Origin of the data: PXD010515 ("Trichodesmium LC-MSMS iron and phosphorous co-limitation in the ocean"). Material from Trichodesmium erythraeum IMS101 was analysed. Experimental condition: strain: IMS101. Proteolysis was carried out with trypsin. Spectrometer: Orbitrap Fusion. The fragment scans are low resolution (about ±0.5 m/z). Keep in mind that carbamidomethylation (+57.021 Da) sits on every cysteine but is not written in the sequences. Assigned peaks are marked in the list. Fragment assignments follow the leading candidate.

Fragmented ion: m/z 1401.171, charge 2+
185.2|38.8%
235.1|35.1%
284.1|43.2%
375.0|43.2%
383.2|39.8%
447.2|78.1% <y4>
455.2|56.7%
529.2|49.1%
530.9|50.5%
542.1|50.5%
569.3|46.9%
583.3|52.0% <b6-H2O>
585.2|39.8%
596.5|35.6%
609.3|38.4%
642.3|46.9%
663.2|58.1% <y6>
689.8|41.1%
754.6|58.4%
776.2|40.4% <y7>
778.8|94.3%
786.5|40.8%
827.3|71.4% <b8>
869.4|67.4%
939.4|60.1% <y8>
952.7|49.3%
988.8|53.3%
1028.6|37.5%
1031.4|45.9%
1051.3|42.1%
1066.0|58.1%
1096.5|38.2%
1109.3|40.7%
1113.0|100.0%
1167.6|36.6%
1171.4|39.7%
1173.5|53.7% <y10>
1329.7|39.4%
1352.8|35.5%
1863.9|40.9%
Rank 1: LDSVEGLLLTAGNQGCAYYLSENEGK, probability 90%
Explained intensity: 21%; Cleavages seen: 6 of 25; Source protein: PfkB (Tery_2734, Q111A6); Protein's organism: Trichodesmium erythraeum; Residues whose order the peaks leave open: L1-L8, L9-C16, A17-Y18, S21-E22, N23-K26